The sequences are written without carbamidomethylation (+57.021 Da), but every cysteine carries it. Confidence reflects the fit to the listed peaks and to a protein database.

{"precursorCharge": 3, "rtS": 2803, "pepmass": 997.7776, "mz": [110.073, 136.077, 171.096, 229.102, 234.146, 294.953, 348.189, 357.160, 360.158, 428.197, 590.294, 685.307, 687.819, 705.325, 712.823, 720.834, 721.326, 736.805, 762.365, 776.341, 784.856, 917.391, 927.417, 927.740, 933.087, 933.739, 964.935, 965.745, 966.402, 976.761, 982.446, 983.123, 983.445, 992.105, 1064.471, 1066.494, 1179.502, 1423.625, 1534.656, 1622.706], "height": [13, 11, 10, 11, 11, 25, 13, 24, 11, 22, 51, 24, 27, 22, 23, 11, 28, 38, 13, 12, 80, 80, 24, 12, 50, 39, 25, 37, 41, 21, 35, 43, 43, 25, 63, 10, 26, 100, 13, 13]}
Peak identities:
mz,ion
234.15,y2
348.19,y3
590.29,y5
705.33,y6
917.39,y8
1064.47,y9
1179.50,y10
1423.63,y12
776.34,y13++
1622.71,y14
685.31,b13++
720.83,b14++
784.86,b15++
1534.66,y13-NH3
357.16,b7-NH3++
927.42,b9-NH3
992.11,p-NH3+++
360.16,internal-PFD
110.07,immonium H
Peptide matches:
#1 [Acetyl]-RMGQAGSTISNSHAQPFDFPDDNQNSK 0.90
Modified residues: acetylation on the N-terminus | Cleavages seen: 10 of 26 | Protein: Gap junction alpha-1 protein (GJA1, P17302) | Species: Homo sapiens | Neutral mass: 2990.311 Da

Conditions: Sample organism: Homo sapiens. The experiment used HCD for fragmentation.